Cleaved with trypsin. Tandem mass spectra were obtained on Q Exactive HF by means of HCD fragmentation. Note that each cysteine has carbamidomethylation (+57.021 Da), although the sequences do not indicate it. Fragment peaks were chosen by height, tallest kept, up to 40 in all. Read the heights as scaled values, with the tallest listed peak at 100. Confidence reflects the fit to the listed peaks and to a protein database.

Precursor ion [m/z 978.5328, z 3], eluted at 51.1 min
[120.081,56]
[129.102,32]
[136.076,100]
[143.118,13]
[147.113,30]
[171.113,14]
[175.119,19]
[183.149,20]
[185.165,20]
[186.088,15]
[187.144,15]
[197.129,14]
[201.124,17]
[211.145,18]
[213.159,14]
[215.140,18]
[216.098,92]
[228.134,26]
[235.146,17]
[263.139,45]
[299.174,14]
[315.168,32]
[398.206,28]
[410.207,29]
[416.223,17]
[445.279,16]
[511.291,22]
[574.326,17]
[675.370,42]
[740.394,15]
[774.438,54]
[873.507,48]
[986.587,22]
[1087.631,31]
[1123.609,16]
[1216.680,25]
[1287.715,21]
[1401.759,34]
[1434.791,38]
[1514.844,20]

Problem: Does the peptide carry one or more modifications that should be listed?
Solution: No modifications to list.

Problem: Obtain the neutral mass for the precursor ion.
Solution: In daltons, 2932.577, from (m/z − 1.00728) × 3.

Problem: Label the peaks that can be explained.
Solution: y1-H2O 129.102, imm Y 136.076, internal AV-CO 143.118, y1 147.113, internal AV 171.113, internal VL-CO 185.165, internal NA 186.088, internal TI-CO 187.144, internal TI-H2O 197.129, internal VT 201.124, internal VL 213.159, internal TI 215.140, b2 216.098, internal LN 228.134, internal ALN 299.174, b3 315.168, b4-H2O 398.206, y4 445.279, b5-H2O 511.291, y5 574.326, y6 675.370, b8-H2O 740.394, y7 774.438, y8 873.507, y9 986.587, y10 1087.631, y11 1216.680, y12 1287.715, y13 1401.759, y14 1514.844

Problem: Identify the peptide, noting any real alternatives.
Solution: TNVTIASALNTYAVLNAETLVVTENALK (0.99)

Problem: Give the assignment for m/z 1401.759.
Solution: That peak, m/z 1401.759, is y13: the last 13 residues (NAETLVVTENALK), charge 1+.

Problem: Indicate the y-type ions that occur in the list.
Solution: y1, y4, y5, y6, y7, y8, y9, y10, y11, y12, y13 and y14.

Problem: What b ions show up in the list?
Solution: b2 and b3.

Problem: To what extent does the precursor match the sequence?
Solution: That is an error of +0.3 ppm, since the calculated m/z is 978.5325.